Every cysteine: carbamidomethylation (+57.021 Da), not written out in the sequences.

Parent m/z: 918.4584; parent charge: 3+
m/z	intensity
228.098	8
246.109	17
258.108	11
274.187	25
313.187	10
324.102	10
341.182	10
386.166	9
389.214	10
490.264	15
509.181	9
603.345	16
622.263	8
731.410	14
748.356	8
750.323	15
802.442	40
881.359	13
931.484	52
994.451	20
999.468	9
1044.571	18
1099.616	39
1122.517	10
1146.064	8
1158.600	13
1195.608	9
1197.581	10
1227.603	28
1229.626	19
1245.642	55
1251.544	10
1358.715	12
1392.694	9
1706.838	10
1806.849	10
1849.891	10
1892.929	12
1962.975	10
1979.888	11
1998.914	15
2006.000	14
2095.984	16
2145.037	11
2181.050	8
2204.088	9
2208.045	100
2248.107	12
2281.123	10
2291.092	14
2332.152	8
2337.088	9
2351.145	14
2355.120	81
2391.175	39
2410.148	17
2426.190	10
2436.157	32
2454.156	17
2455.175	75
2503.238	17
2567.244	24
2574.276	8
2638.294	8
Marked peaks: 1392.694 y13, 1892.929 y18, 2006.000 y19 +L, 2248.107 y21 +EL, 246.109 b3 +SGT, 748.356 b7, 999.468 b19(2+), 2208.045 b21 +PL, 2355.120 b22 +F, 2454.156 b23 +V, 1227.603 b23(2+), 2567.244 b24 +I, 2638.294 b25 +A, 1245.642 y23-18(2+), 228.098 b3-18, 341.182 b4-18, 1979.888 b19-18, 2337.088 b22-18, 2436.157 b23-18, 2426.190 a23
Assignment: SGTIM[Oxidation]ELLAEDGKPVSVDTPLFVIAP with a calcium ion in place of two protons (+37.947 Da) (unlocalised)
Reliability: 0.40
Alternative assignments: something else (0.60)
Measured neutral mass: 2752.353 Da

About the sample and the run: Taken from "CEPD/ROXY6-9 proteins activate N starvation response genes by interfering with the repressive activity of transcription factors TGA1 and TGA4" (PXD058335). Organism(s): Arabidopsis thaliana. Sample conditions: strain: Col-0; material: root; treatment: biotin 150 µM, 1 h; extract: streptavidin pull-down of biotinylated proteins. Proteins were digested with trypsin. Mass spectrometer used: Q Exactive HF. Peaks come from MaxQuant's processed lists, in which most multiply charged fragments are given as 1+.